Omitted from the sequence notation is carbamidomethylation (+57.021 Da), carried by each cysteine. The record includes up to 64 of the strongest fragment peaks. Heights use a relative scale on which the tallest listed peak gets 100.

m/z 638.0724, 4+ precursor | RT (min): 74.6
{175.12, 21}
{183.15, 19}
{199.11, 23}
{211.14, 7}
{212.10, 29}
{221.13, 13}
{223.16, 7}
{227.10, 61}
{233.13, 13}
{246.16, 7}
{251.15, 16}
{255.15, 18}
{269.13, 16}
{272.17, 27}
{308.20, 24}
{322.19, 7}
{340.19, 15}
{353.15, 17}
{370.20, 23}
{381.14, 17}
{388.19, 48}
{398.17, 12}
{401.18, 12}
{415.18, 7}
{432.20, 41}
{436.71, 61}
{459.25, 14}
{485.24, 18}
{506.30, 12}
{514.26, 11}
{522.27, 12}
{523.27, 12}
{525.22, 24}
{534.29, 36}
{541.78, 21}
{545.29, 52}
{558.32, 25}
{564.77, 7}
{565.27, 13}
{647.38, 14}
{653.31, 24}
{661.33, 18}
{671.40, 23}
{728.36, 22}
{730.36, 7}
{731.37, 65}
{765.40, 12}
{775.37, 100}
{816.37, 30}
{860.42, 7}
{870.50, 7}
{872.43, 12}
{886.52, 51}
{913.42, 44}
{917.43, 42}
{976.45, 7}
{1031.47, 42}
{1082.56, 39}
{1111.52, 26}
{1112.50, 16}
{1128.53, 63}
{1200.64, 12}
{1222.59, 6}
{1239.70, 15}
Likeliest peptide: HIHCLNPPLPEIPNGEWLCPR
Match probability: 70%
Also possible: HLHCLNPPLPEIPNGEWLCPR - 25%
I/L variants: identical fragment masses.
Neutral mass: 2548.260 Da
Annotation, taking the likeliest candidate:
{175.12, 21} (y1)
{183.15, 19} (int PL-28)
{199.11, 23} (int PE-28)
{211.14, 7} (int PL)
{212.10, 29} (int NP)
{221.13, 13} (?)
{223.16, 7} (a2)
{227.10, 61} (int PE)
{233.13, 13} (?)
{246.16, 7} (?)
{251.15, 16} (b2)
{255.15, 18} (y2-17)
{269.13, 16} (int PNG)
{272.17, 27} (y2)
{308.20, 24} (int PPL)
{322.19, 7} (?)
{340.19, 15} (int LPE)
{353.15, 17} (?)
{370.20, 23} (?)
{381.14, 17} (?)
{388.19, 48} (b6^2)
{398.17, 12} (int PNGE)
{401.18, 12} (?)
{415.18, 7} (y3-17)
{432.20, 41} (y3)
{436.71, 61} (b7^2)
{459.25, 14} (?)
{485.24, 18} (b8^2)
{506.30, 12} (?)
{514.26, 11} (?)
{522.27, 12} (?)
{523.27, 12} (?)
{525.22, 24} (?)
{534.29, 36} (int PPLPE)
{541.78, 21} (b9^2)
{545.29, 52} (y4)
{558.32, 25} (?)
{564.77, 7} (y9^2)
{565.27, 13} (?)
{647.38, 14} (int PPLPEI)
{653.31, 24} (?)
{661.33, 18} (b5)
{671.40, 23} (?)
{728.36, 22} (?)
{730.36, 7} (?)
{731.37, 65} (y5)
{765.40, 12} (?)
{775.37, 100} (b6)
{816.37, 30} (?)
{860.42, 7} (y6)
{870.50, 7} (?)
{872.43, 12} (b7)
{886.52, 51} (?)
{913.42, 44} (?)
{917.43, 42} (y7)
{976.45, 7} (?)
{1031.47, 42} (y8)
{1082.56, 39} (b9)
{1111.52, 26} (?)
{1112.50, 16} (?)
{1128.53, 63} (y9)
{1200.64, 12} (?)
{1222.59, 6} (?)
{1239.70, 15} (?)

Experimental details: Organism(s): Homo sapiens. Sample conditions: material: cultured colon cancer cells; method: Q Exactive LC-MS/MS. Fragmentation technique: HCD.